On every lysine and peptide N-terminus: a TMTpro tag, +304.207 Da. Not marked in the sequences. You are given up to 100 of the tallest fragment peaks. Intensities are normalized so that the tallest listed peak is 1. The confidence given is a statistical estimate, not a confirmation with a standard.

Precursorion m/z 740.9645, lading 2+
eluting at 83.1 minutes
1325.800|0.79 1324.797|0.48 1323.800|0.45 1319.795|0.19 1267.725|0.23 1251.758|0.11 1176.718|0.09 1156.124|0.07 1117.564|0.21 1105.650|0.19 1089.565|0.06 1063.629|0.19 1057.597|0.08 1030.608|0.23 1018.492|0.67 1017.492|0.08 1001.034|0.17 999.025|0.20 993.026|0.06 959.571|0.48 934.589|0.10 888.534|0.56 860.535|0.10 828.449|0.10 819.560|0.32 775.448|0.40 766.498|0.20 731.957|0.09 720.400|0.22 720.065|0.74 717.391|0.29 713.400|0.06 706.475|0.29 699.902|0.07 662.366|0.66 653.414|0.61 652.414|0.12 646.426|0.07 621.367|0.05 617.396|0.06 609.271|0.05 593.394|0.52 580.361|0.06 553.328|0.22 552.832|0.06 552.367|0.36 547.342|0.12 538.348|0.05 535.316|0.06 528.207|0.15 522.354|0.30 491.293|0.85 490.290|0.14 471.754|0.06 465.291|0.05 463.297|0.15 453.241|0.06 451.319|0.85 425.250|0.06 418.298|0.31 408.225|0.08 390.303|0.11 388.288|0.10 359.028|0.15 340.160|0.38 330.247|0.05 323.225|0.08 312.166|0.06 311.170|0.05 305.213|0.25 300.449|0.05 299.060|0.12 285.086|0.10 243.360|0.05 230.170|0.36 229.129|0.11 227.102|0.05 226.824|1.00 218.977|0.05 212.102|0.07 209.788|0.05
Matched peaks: y(1) +K = 451.319; y(2) +A = 522.354; y(3) +A = 593.394; y(4) +L = 706.475; y(5) +L = 819.560; y(6) +D = 934.589; y(7) +E = 1063.629; b(1) +L = 418.298; b(2) +E = 547.342; b(3) +D = 662.366; b(4) +L = 775.448; b(5) +L = 888.534; b(6) +A = 959.571; b(7) +A = 1030.608; a(1) = 390.303; a(5) = 860.535; p-H2O++ = 731.957; tag ion = 305.213
Possible identities:
#1 LEDLLAAK: high
Formula: C55[13C]14H119N11[15N]4O19; Theoretical neutral mass: 1479.9158 Da; Precursor mass error: -0.9 ppm; Bond coverage: 7 of 7; Neutral mass: 1479.914 Da

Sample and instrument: For digestion, trypsin was used. Acquired on Orbitrap Fusion Lumos.